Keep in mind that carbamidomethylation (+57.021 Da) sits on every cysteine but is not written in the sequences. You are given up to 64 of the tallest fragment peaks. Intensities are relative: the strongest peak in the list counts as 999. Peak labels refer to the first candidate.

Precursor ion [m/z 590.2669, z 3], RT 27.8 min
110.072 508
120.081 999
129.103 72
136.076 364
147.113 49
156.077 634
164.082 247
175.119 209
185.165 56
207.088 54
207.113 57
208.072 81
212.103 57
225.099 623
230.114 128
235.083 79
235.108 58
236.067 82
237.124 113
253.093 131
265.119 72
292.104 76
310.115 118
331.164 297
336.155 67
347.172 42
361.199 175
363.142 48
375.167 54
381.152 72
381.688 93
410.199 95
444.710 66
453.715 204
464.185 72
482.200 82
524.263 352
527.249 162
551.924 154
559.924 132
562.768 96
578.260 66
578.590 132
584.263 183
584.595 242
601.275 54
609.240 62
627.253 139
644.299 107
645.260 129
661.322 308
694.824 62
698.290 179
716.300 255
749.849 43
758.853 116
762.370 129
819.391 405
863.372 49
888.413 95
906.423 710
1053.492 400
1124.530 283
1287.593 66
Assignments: [(175.12, "y1 +R"), (361.20, "y2 +W"), (524.26, "y3 +Y"), (661.32, "y4 +H"), (331.16, "y4(2+)"), (762.37, "y5 +T"), (381.69, "y5(2+)"), (819.39, "y6 +G"), (410.20, "y6(2+)"), (906.42, "y7 +S"), (453.72, "y7(2+)"), (1053.49, "y8 +F"), (527.25, "y8(2+)"), (1124.53, "y9 +A"), (562.77, "y9(2+)"), (1287.59, "y10 +Y"), (644.30, "y10(2+)"), (694.82, "y11(2+) +T"), (758.85, "y13(2+) +GA"), (551.92, "y14(3+) +H"), (253.09, "b2 +N(deam)H"), (310.12, "b3 +G"), (381.15, "b4 +A"), (482.20, "b5 +T"), (645.26, "b6 +Y"), (716.30, "b7 +A"), (863.37, "b8 +F"), (888.41, "y7-H2O"), (444.71, "y7-H2O(2+)"), (749.85, "y13-H2O(2+)"), (235.08, "b2-H2O"), (236.07, "b2-NH3"), (292.10, "b3-H2O"), (363.14, "b4-H2O"), (464.19, "b5-H2O"), (627.25, "b6-H2O"), (698.29, "b7-H2O"), (225.10, "a2"), (584.26, "p-H2O(3+)"), (584.60, "p-NH3(3+)"), (207.11, "int YA-CO"), (212.10, "int GAT-H2O"), (230.11, "int GAT"), (235.11, "int YA"), (237.12, "int TY-CO"), (265.12, "int TY"), (336.16, "int ATY"), (110.07, "imm(H)"), (120.08, "imm(F)"), (136.08, "imm(Y)")]
Candidate peptides: {"N(deam)HGATYAFSGTHYWR": "99%"}
Modified residues: deamidation on N1
Chemical formula: C81H105N23O23
Precursor error: +2.0 ppm
Explained intensity: 85%

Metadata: The sample originates from Homo sapiens. The sample: material: blood plasma. The peptide ions were fragmented by HCD.